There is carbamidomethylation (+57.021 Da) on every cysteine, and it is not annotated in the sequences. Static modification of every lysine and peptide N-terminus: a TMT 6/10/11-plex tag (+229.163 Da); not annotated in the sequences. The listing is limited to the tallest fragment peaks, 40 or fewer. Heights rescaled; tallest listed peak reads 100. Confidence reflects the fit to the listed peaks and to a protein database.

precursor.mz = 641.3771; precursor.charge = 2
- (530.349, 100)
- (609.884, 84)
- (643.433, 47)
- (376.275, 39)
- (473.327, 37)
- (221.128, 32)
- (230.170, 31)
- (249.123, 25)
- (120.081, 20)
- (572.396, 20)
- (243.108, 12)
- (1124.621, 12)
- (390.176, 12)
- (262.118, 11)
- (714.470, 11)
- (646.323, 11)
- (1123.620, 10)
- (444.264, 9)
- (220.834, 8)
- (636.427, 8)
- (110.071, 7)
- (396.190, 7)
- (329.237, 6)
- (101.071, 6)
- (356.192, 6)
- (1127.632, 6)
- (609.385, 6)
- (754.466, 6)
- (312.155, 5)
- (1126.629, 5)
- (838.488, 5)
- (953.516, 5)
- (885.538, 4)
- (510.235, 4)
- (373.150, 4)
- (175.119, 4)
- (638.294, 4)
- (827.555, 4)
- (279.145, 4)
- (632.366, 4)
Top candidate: VDSDFIK, probability 0.98
Precursor error: +1.1 ppm
Share of listed intensity explained: 22%
Bond coverage: 4 of 6
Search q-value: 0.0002
Peaks accounted for:
y1: 376.275
cleaved tag: 230.170
F immonium: 120.081
b4: 646.323
b2: 444.264
y3: 636.427
b1: 329.237
y5: 838.488
y6: 953.516
prec-H2O²⁺: 632.366

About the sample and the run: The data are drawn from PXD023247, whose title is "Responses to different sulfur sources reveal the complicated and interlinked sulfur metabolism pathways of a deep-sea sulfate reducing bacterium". Sample species: Oceanidesulfovibrio marinus. Sample details: run type: fraction series; strain: CS1; material: cells. Protease: trypsin. Instrument = Q Exactive Plus; fragmentation = HCD.